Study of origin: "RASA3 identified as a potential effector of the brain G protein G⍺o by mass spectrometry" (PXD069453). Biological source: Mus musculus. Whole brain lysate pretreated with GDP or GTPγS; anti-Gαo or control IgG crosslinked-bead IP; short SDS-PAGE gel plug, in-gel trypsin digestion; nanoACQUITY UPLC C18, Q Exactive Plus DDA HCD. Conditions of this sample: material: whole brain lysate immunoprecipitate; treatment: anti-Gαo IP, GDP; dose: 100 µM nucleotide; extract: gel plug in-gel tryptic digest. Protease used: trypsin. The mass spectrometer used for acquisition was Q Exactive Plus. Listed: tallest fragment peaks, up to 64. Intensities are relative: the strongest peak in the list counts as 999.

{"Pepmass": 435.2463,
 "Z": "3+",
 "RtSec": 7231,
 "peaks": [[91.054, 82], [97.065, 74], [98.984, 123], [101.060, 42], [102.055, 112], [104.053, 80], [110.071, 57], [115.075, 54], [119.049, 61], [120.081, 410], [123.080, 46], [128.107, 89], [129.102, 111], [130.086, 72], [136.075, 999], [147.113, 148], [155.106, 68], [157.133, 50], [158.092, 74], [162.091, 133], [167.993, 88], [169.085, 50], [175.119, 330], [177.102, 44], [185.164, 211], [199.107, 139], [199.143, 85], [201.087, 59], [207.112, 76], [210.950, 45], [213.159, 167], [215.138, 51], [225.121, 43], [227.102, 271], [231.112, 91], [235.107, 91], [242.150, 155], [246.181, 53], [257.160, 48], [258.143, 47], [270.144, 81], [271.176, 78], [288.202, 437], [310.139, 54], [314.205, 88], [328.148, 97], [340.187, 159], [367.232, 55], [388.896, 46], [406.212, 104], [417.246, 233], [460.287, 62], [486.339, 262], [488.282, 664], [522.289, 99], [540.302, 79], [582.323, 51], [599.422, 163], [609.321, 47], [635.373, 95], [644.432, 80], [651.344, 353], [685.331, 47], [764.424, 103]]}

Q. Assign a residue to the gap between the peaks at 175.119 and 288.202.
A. A gap of 113.083 fits leucine or isoleucine (L/I), residue mass 113.084.

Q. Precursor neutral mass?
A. The m/z less the proton mass (1.00728), all multiplied by 3, is 1302.717 Da.

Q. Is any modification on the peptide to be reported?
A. None to report.

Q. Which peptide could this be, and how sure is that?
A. VLTPELYAELR
Probability correct: 0.99

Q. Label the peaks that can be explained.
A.
m/z 175.119: y1
m/z 288.202: y2
m/z 417.246: y3
m/z 488.282: y4
m/z 651.344: y5
m/z 764.424: y6
m/z 213.159: b2
m/z 314.205: b3
m/z 540.302: b5
m/z 158.092: y1-NH3
m/z 271.176: y2-NH3
m/z 522.289: b5-H2O
m/z 635.373: b6-H2O
m/z 185.164: a2
m/z 199.107: int(TP)
m/z 201.087: int(AE)
m/z 207.112: int(YA-CO)
m/z 215.138: int(LT)
m/z 227.102: int(PE)
m/z 235.107: int(YA)
m/z 310.139: int(TPE-H2O)
m/z 328.148: int(TPE)
m/z 340.187: int(PEL)
m/z 102.055: imm(E)
m/z 136.075: imm(Y)

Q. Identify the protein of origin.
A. Creatine kinase B-type (Ckb, Q04447), residues 33 to 43.

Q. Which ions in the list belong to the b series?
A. b2, b3 and b5.

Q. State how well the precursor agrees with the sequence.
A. Using the theoretical m/z of 435.2467, one obtains an error of -1.0 ppm.